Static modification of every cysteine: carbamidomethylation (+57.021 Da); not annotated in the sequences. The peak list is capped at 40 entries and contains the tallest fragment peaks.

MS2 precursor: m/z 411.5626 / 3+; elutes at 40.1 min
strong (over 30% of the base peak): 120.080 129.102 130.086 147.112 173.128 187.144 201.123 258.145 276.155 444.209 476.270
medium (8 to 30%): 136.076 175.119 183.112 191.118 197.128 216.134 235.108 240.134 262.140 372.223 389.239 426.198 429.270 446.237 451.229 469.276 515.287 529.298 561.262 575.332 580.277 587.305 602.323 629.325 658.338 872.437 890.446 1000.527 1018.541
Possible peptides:
1. TIKGEEVSLEK, firm
Monoisotopic mass: 1231.6660 Da
Error: -0.0 ppm
Explained intensity: 65%
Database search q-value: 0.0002
From protein: Glutathione peroxidase (g.31345, A0A1B6FCX6)
Location: 19-29
Residues whose order the peaks leave open: T1-I2, G4-E5
Fragment ions: {"y1 +K": 147.112, "y2 +E": 276.155, "y3 +L": 389.239, "y4 +S": 476.270, "y8": 890.446, "y9 +K": 1018.541, "b5": 529.298, "b6 +E": 658.338, "y1-H2O": 129.102, "y1-NH3": 130.086, "y2-H2O": 258.145, "y8-H2O": 872.437, "y9-H2O": 1000.527, "b2-H2O": 197.128, "a2": 187.144, "int(SL-CO)": 173.128, "int(SL-H2O)": 183.112, "int(SL)": 201.123, "int(KGEE)": 444.209}

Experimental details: The proteins underwent trypsin digestion. For these measurements the instrument was Orbitrap Fusion Lumos.